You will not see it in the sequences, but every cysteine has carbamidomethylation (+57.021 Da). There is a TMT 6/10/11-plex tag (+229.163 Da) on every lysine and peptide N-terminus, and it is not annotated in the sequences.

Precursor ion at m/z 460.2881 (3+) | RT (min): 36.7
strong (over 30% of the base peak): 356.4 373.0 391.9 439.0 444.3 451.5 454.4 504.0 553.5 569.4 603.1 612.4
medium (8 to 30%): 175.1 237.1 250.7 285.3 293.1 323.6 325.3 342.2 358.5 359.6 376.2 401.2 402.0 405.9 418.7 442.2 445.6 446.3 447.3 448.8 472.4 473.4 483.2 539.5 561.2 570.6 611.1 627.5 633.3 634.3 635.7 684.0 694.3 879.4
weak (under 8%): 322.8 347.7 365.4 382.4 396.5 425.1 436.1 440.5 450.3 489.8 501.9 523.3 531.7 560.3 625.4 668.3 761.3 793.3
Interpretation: RNPNVPVVVR (0.99)
Modifications: only the fixed ones
Molecular formula: C58[13C]4H108N19[15N]O15
Calculated mass: 1377.8408 Da
Error: +1.2 ppm
Explained intensity: 38%
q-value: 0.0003
Protein: Pleckstrin homology domain-containing family A member 7 (PLEKHA7, Q6IQ23)
Species: Homo sapiens
Neutral mass: 1377.842 Da
Matched peaks:
y1 175.1
y3 373.0
y4 472.4
y5²⁺ 285.3
y6 668.3
y7²⁺ 391.9
y8 879.4
y8²⁺ 440.5
b2²⁺ 250.7
b4²⁺ 356.4
b5²⁺ 405.9
b7²⁺ 504.0
b8²⁺ 553.5
b9²⁺ 603.1
b2-NH3 483.2
b4-NH3 694.3
y5 or a3 569.4

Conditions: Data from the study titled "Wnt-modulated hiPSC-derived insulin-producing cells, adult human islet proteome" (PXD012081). Derived from Homo sapiens. Recorded for this sample: run type: fraction series; material: hiPSC-derived pancreatic endocrine cells and adult pancreatic islets (mixed in TMT pool); extract: basic pH reversed-phase peptide fraction. The sample was digested using trypsin. The instrument was Orbitrap Fusion, and the fragmentation method was CID. Fragment m/z values are accurate only to about 0.5.